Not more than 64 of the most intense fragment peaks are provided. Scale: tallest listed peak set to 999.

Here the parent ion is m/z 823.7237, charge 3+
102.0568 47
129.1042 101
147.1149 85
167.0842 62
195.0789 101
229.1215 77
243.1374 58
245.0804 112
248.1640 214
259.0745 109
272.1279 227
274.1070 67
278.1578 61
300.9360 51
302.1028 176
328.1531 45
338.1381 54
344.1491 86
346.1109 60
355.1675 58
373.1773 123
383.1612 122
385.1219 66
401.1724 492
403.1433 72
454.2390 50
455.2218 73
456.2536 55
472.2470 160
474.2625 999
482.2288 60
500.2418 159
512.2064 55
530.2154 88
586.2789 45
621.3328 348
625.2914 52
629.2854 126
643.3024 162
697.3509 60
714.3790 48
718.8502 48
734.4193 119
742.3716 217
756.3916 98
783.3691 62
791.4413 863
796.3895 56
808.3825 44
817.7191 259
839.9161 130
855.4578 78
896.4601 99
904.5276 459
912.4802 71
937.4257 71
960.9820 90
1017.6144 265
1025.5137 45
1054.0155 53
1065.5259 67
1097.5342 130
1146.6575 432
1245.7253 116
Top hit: QM(+15.99)SGEEILEEEIKEAQEMAMK (high)
Modifications: oxidation on M2
Formula: C101H169N25O40S3
Calculated monoisotopic mass: 2468.1121 Da
Precursor mass error: +15.1 ppm
Intensity explained: 16%
Cleavages seen: 13 of 20
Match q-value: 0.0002
Measured neutral mass: 2468.149 Da
Peak assignments:
102.0568 47 E immonium
129.1042 101 y(1)-18
147.1149 85 y(1)
167.0842 62 unassigned
195.0789 101 unassigned
229.1215 77 unassigned
243.1374 58 unassigned
245.0804 112 unassigned
248.1640 214 unassigned
259.0745 109 unassigned
272.1279 227 unassigned
274.1070 67 unassigned
278.1578 61 y(2)
300.9360 51 unassigned
302.1028 176 unassigned
328.1531 45 unassigned
338.1381 54 unassigned
344.1491 86 unassigned
346.1109 60 b(3)-17
355.1675 58 unassigned
373.1773 123 unassigned
383.1612 122 unassigned
385.1219 66 unassigned
401.1724 492 unassigned
403.1433 72 unassigned
454.2390 50 unassigned
455.2218 73 unassigned
456.2536 55 unassigned
472.2470 160 unassigned
474.2625 999 unassigned
482.2288 60 unassigned
500.2418 159 unassigned
512.2064 55 unassigned
530.2154 88 unassigned
586.2789 45 unassigned
621.3328 348 unassigned
625.2914 52 unassigned
629.2854 126 unassigned
643.3024 162 unassigned
697.3509 60 unassigned
714.3790 48 unassigned
718.8502 48 y(12)(2+)
734.4193 119 unassigned
742.3716 217 unassigned
756.3916 98 unassigned
783.3691 62 y(13)(2+)
791.4413 863 unassigned
796.3895 56 unassigned
808.3825 44 y(7)
817.7191 259 p-18(3+)
839.9161 130 y(14)(2+)
855.4578 78 unassigned
896.4601 99 y(15)(2+)
904.5276 459 unassigned
912.4802 71 unassigned
937.4257 71 y(8)
960.9820 90 y(16)(2+)
1017.6144 265 unassigned
1025.5137 45 y(17)(2+)
1054.0155 53 y(18)(2+)
1065.5259 67 y(9)
1097.5342 130 y(19)(2+)
1146.6575 432 unassigned
1245.7253 116 unassigned
Probably co-isolated: VGDEVELIGLFPETK (2+, m/z 823.45): 248.16 -> y(2); 272.13 -> b(3); 401.17 -> b(4); 474.26 -> y(4); 500.24 -> b(5); 621.33 -> y(5); 629.29 -> b(6); 734.42 -> y(6); 742.37 -> b(7); 791.44 -> y(7); 855.46 -> b(8); 904.53 -> y(8); 912.48 -> b(9); 1017.61 -> y(9); 1146.66 -> y(10); 1245.73 -> y(11)

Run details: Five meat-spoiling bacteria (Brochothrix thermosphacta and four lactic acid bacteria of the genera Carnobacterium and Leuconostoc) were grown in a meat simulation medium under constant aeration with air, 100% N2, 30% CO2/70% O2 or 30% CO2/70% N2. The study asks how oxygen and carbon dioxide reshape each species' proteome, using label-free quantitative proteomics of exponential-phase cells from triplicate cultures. The sample: material: bacterial cells; medium: meat simulation medium; time: exponential growth phase. For digestion, trypsin was used. MS instrument: Q Exactive HF-X | fragmentation: HCD.